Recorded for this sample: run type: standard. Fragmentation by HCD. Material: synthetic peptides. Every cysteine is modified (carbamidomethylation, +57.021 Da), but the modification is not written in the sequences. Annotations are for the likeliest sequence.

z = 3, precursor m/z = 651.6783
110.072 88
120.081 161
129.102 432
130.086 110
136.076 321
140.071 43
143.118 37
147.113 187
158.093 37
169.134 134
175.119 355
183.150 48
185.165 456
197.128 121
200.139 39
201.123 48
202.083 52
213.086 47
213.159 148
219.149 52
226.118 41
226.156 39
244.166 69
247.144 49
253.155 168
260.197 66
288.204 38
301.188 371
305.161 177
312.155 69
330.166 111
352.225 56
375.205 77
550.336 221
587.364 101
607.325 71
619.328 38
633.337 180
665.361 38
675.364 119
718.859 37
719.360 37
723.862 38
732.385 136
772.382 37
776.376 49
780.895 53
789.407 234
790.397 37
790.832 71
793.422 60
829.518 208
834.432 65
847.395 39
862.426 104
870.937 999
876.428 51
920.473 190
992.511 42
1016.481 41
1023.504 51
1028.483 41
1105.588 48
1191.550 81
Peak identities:
  870.937 y14^2+
  185.165 a2
  175.119 y1
  136.076 Y immonium
  789.407 y13^2+
  550.336 y4
  920.473 y15^2+
  213.159 b2
  732.385 y12^2+
  675.364 y11^2+
  862.426 y14-NH3^2+
  793.422 y6
  780.895 y13-NH3^2+
  1023.504 y8
  665.361 y5
  158.093 y1-NH3
Candidate peptides:
- LVYNNGLRTEQDLYVR (99%)
Formula: C86H137N25O27; Mass error: +0.8 ppm; Intensity explained: 45%; Bond coverage: 10 of 15; Observed mass: 1952.013 Da; Stretches of unproven order: G6-R8, T9-E10, L13-V15